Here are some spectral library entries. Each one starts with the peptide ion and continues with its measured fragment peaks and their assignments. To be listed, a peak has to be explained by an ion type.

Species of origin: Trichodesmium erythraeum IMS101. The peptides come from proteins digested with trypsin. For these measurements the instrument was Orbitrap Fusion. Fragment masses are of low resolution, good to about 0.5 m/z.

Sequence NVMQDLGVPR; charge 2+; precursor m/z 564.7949
- 175.14; 17 "y1"
- 186.12; 71 "a2"
- 214.12; 34 "b2"
- 255.14; 12 "y2-17"
- 272.18; 43 "y2"
- 328.16; 10 "b3-17"
- 345.14; 12 "b3"
- 428.21; 26 "y4"
- 541.28; 61 "y5"
- 542.33; 22 "y5 M+1"
- 656.41; 44 "y6"
- 657.39; 17 "y6 M+1"
- 784.50; 66 "y7"
- 785.38; 35 "y7 M+1"
- 915.44; 100 "y8"
- 916.46; 34 "y8 M+1"
Reliability: confident

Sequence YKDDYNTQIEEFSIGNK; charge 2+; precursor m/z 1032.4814
- 261.14; 43 "y2"
- 292.11; 44 "b2"
- 318.16; 100 "y3"
- 389.17; 31 "b3-18"
- 518.23; 40 "y5"
- 665.37; 61 "y6"
- 666.29; 31 "y6 M+1"
- 794.41; 56 "y7"
- 1036.54; 80 "y9"
- 1265.56; 32 "y11"
Reliability: confident

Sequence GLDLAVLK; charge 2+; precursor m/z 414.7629
- 129.07; 16 "y1-18"
- 143.12; 100 "a2"
- 147.17; 8 "y1"
- 171.09; 31 "b2"
- 260.21; 27 "y2"
- 286.12; 25 "b3"
- 359.29; 15 "y3"
- 399.17; 24 "b4"
- 658.36; 13 "y6"
Reliability: confident

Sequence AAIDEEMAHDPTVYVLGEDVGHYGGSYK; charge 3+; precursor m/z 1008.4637
- 136.09; 69 "imm. Y"
- 454.24; 23 "y4"
- 511.25; 50 "y5"
- 606.29; 28 "y11(2+)"
- 641.23; 20 "b12(2+)"
- 674.24; 58 "y6"
- 760.30; 26 "b7"
- 811.33; 43 "y7"
- 868.35; 83 "y8"
- 869.37; 57 "y8 M+1"
- 872.33; 22 "y16(2+)"
- 967.43; 40 "y9"
- 1065.41; 21 "b10-18 or y10-17"
- 1082.43; 49 "y10"
- 1083.41; 100 "b10"
- 1211.51; 36 "y11"
- 1263.49; 52 "b12-18"
- 1264.53; 31 "b12-18 M+1"
- 1268.50; 74 "y12"
- 1281.45; 27 "b12"
- 1282.57; 26 "b12 M+1"
- 1380.58; 46 "b13"
- 1381.57; 93 "y13"
- 1382.54; 79 "y13 M+1"
- 1543.70; 31 "b14"
- 1544.62; 31 "b14 M+1"
Reliability: confident

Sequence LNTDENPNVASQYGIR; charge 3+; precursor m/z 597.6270
- 136.10; 17 "imm. Y"
- 175.14; 19 "y1"
- 211.11; 12 "b2-17"
- 228.15; 15 "b2"
- 312.16; 17 "b3-17"
- 345.19; 18 "y3"
- 427.15; 15 "b4-17"
- 508.28; 30 "y4"
- 573.24; 14 "b5"
- 619.34; 15 "y5-17"
- 636.38; 17 "y5"
- 669.26; 13 "b6-18"
- 687.25; 24 "b6"
- 688.31; 11 "b6 M+1"
- 723.38; 79 "y6"
- 724.35; 38 "y6 M+1"
- 777.37; 11 "y7-17"
- 794.37; 100 "y7"
- 795.38; 37 "y7 M+1"
- 893.45; 31 "y8"
- 894.46; 11 "y8 M+1"
Reliability: confident